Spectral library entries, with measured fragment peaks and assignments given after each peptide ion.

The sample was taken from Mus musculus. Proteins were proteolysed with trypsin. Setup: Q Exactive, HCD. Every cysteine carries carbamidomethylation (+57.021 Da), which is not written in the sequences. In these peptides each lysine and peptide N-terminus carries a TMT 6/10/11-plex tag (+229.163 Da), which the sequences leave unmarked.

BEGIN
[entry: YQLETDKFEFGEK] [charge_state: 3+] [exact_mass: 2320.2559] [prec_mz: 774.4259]
Peak m/z|rel_int|annotation
110.07|3|
116.07|3|
120.08|36|Imm-F
136.08|5|Imm-Y
144.10|16|
157.13|3|
172.10|4|
173.15|5|
175.12|7|
175.16|6|
186.15|6|
188.16|9|
201.09|3|
229.17|3|
230.17|100|intact tag
272.17|10|
313.24|3|
319.16|26|
365.24|11|a1
376.28|22|y1
390.20|9|
393.23|24|b1
410.26|3|
493.30|6|a2
498.28|3|
505.32|4|y2
515.27|5|
521.29|23|b2
562.34|13|y3
606.38|5|a3
634.38|12|b3
668.38|4|
668.88|5|b7++
669.38|5|b7++ 13C
671.89|22|y7++
709.41|15|y4
728.42|3|
728.92|4|
735.42|3|a4
742.91|4|
763.42|10|b4
769.09|2|
769.43|5|
779.93|3|y9++
792.93|3|
806.93|7|b9++
820.44|3|y5-H2O
838.45|7|y5
844.95|3|
900.99|4|y11++
956.51|3|y12-NH3++
965.53|3|
974.00|3|
979.49|21|b6
982.50|3|
985.52|6|y6
1046.55|4|
1074.06|4|
1082.06|3|
1082.57|8|
1083.07|16|
1185.65|4|
1186.65|5|
1187.66|6|
END
Assignment confidence: 99%

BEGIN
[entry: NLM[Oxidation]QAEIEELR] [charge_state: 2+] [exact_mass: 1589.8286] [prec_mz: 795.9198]
Peak m/z|rel_int|annotation
110.07|41|
110.10|17|
112.09|10|Imm-R-NH3
115.09|11|
116.07|12|
136.08|11|
156.10|16|
156.11|11|
157.11|8|y1-H2O
158.09|29|y1-NH3
175.12|100|y1
176.16|10|
188.16|13|
201.12|36|
215.14|9|
223.16|10|
230.17|96|intact tag
243.13|8|
251.15|11|
271.18|19|y2-NH3
273.21|13|
288.20|92|y2
299.19|11|
316.22|42|a1
344.21|95|b1
359.24|56|
372.18|9|int EIE
376.28|13|
417.24|16|y3
429.30|29|a2
445.26|11|
457.30|38|b2
474.27|36|
540.34|17|b3-CH4SO
548.30|11|
571.31|11|
573.32|14|
589.30|17|
630.34|40|
659.37|20|y5
668.40|21|b4-CH4SO
685.38|12|
700.88|9|
702.38|27|
713.38|34|
728.88|10|
739.43|16|b5-CH4SO
755.41|13|
763.92|80|prec-CH4SO++
777.38|8|
826.46|17|
839.44|31|
868.47|39|b6-CH4SO
932.47|9|b6
952.52|19|
981.56|11|b7-CH4SO
1070.55|15|y9-CH4SO
1110.60|10|b8-CH4SO
1183.63|11|y10-CH4SO
1239.64|10|b9-CH4SO
1368.71|9|
1369.71|16|
1370.71|17|
1371.72|25|
END
Assignment confidence: 99%